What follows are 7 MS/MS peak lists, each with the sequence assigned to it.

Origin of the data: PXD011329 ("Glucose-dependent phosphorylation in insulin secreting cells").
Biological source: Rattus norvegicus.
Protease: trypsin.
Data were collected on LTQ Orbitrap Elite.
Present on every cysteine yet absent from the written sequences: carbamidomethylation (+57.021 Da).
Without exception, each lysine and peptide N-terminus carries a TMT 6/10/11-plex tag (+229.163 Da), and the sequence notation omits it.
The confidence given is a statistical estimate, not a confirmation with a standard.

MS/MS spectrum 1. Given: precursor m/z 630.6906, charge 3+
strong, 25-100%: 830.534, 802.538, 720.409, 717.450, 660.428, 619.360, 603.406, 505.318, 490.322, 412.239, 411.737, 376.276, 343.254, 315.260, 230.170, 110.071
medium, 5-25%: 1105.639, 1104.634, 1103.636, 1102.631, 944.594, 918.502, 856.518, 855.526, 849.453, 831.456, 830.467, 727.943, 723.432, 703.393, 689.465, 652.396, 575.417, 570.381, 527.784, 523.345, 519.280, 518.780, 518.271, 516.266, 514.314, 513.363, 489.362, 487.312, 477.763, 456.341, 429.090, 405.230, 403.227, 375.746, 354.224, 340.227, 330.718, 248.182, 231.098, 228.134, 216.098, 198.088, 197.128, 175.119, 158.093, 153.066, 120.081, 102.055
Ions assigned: 102.055 -> immonium E; 110.071 -> immonium H; 120.081 -> immonium F; 230.170 -> tag ion; 315.260 -> a1; 343.254 -> b1; 354.224 -> b4^2; 376.276 -> y1; 403.227 -> b5-NH3^2; 411.737 -> b5^2; 412.239 -> b5^2+i; 456.341 -> b2; 518.780 -> b7-H2O^2; 523.345 -> y2; 527.784 -> b7^2; 570.381 -> b3; 723.432 -> y4
Top candidate: ILNHDMTLAEFK - 99%
PTMs: only the fixed ones
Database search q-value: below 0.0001
Residues whose order the peaks leave open: M6-T7, A9-E10

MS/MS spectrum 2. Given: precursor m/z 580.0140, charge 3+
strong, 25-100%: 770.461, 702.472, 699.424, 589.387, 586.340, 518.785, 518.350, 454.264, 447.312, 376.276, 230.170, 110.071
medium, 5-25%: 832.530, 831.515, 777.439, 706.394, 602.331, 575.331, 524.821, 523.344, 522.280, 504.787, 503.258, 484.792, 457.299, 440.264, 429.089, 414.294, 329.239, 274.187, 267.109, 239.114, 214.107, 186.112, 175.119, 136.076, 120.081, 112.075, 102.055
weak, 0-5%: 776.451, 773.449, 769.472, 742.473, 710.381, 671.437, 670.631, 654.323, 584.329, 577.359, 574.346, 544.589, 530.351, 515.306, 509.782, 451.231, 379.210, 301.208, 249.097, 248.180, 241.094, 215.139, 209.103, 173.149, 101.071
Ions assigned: 101.071 -> immonium Q; 102.055 -> immonium E; 110.071 -> immonium H; 209.103 -> int(AH); 230.170 -> tag ion; 239.114 -> int(HE-CO); 249.097 -> int(HE-H2O); 267.109 -> int(HE); 329.239 -> b1; 376.276 -> y1; 447.312 -> y2; 451.231 -> int(ELAH); 454.264 -> b6^2; 457.299 -> b2; 484.792 -> y7^2; 509.782 -> b7-H2O^2; 518.350 -> y3; 518.785 -> b7^2; 575.331 -> b8^2; 586.340 -> b3; 589.387 -> y4; 602.331 -> b9-NH3^2; 699.424 -> b4; 702.472 -> y5; 770.461 -> b5; 831.515 -> y6
Top candidate: VQELAHELAAAK - 99%
PTMs: only the fixed ones
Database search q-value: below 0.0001
Residues whose order the peaks leave open: none

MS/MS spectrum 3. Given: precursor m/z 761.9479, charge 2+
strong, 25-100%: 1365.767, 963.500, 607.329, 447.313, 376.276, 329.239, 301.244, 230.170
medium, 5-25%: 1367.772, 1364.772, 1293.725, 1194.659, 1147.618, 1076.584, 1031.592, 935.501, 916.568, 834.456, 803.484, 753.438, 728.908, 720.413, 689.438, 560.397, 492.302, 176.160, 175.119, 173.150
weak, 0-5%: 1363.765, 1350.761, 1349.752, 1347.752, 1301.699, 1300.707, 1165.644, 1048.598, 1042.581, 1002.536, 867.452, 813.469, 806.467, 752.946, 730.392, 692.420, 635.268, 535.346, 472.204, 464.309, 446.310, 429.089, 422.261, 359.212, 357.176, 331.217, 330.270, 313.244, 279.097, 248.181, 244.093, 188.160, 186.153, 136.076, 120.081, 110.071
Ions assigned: 136.076 -> immonium Y; 230.170 -> tag ion; 244.093 -> int(NE); 279.097 -> int(YD); 301.244 -> a1; 329.239 -> b1; 357.176 -> int(LNE); 376.276 -> y1; 447.313 -> y2; 464.309 -> a2; 472.204 -> int(DLNE); 492.302 -> b2; 560.397 -> y3; 607.329 -> b3; 689.438 -> y4; 692.420 -> a4; 720.413 -> b4; 752.946 -> p-H2O^2; 753.438 -> p-NH3^2; 803.484 -> y5; 806.467 -> a5; 834.456 -> b5; 916.568 -> y6; 935.501 -> a6; 963.500 -> b6; 1031.592 -> y7; 1076.584 -> b7; 1147.618 -> b8; 1194.659 -> y8
Top candidate: VYDLNEIAK - 99%
PTMs: only the fixed ones
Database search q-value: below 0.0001
Residues whose order the peaks leave open: none

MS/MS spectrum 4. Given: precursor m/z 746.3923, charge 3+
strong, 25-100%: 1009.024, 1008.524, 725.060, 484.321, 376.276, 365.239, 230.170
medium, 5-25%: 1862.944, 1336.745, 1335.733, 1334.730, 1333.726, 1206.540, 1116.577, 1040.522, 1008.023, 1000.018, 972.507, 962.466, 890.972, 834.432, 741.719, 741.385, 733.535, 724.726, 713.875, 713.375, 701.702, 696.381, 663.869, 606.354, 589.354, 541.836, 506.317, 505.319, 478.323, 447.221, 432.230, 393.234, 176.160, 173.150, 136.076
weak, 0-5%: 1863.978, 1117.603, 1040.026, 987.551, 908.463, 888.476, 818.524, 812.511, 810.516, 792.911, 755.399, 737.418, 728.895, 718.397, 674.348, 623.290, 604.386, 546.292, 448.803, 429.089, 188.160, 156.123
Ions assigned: 136.076 -> immonium Y; 230.170 -> tag ion; 365.239 -> a1; 376.276 -> y1; 393.234 -> b1; 448.803 -> y3^2; 478.323 -> a2; 484.321 -> y4^2; 506.317 -> b2; 541.836 -> y5^2; 589.354 -> b3-CH4SO; 606.354 -> y6^2; 663.869 -> y7^2; 718.397 -> b4-CH4SO; 725.060 -> p-CH4SO^3; 733.535 -> y2; 792.911 -> y9^2; 962.466 -> b6-CH4SO; 1206.540 -> b8-CH4SO
Top candidate: YLM[Oxidation]EEDEDAYKK - 99%
PTMs: oxidation on M3
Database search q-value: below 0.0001
Residues whose order the peaks leave open: none

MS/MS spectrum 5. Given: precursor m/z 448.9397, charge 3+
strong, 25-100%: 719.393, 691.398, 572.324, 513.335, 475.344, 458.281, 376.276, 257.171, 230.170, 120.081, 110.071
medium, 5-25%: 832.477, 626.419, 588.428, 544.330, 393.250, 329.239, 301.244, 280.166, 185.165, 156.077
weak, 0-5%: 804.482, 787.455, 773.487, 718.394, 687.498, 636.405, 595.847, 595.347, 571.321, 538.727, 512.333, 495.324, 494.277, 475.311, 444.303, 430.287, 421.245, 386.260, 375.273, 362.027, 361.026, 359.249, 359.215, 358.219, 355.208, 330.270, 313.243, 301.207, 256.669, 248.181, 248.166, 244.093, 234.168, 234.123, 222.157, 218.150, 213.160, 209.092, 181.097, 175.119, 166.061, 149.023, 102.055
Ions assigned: 102.055 -> immonium E; 110.071 -> immonium H; 120.081 -> immonium F; 230.170 -> tag ion; 244.093 -> int(EN); 257.171 -> y2^2; 301.244 -> a1; 329.239 -> b1; 359.249 -> y1-NH3; 376.276 -> y1; 430.287 -> a2; 458.281 -> b2; 495.324 -> y2-H2O; 513.335 -> y2; 544.330 -> a3; 572.324 -> b3; 626.419 -> y3; 691.398 -> a4; 719.393 -> b4; 773.487 -> y4; 804.482 -> a5; 832.477 -> b5
Top candidate: VENFIHK - 99%
PTMs: only the fixed ones
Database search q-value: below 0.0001
Residues whose order the peaks leave open: none

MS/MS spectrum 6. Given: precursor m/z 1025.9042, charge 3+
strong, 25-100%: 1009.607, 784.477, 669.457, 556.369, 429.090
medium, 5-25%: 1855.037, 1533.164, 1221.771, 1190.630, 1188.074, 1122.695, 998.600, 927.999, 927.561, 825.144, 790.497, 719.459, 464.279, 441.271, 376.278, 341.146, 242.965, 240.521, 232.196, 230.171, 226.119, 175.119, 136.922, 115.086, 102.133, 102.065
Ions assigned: 226.119 -> int(PQ); 230.171 -> tag ion; 376.278 -> y1; 464.279 -> y6^2; 556.369 -> b3; 669.457 -> b4; 719.459 -> y4; 784.477 -> b5; 790.497 -> y5; 927.561 -> y6; 927.999 -> y17^2; 998.600 -> y7; 1009.607 -> b7; 1122.695 -> b8; 1221.771 -> b9
Top candidate: NVLLDPQLVPGGGASEMAVAHALTEK - 90%
PTMs: only the fixed ones
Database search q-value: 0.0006
Residues whose order the peaks leave open: N1-L3, P6-Q7, P10-V19, L23-E25

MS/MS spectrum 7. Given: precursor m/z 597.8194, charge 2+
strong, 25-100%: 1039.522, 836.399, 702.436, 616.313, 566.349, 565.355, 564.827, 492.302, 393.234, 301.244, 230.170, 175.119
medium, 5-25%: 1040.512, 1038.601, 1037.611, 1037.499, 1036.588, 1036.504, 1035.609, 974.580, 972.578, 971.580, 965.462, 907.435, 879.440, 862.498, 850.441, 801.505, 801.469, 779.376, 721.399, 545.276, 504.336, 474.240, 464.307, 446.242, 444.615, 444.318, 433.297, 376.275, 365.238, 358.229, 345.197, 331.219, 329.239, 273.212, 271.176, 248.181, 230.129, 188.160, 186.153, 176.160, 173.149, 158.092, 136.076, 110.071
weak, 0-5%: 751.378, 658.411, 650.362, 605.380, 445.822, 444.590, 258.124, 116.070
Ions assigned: 136.076 -> immonium Y; 158.092 -> y1-NH3; 175.119 -> y1; 230.170 -> tag ion; 271.176 -> y2-NH3; 345.197 -> b1; 446.242 -> a2; 474.240 -> b2; 545.276 -> b3; 616.313 -> b4; 650.362 -> y6; 721.399 -> y7; 751.378 -> a5; 779.376 -> b5; 836.399 -> b6; 850.441 -> y8; 879.440 -> a7; 907.435 -> b7
Top candidate: DEAAYGALR - 99%
PTMs: only the fixed ones
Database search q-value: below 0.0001
Residues whose order the peaks leave open: none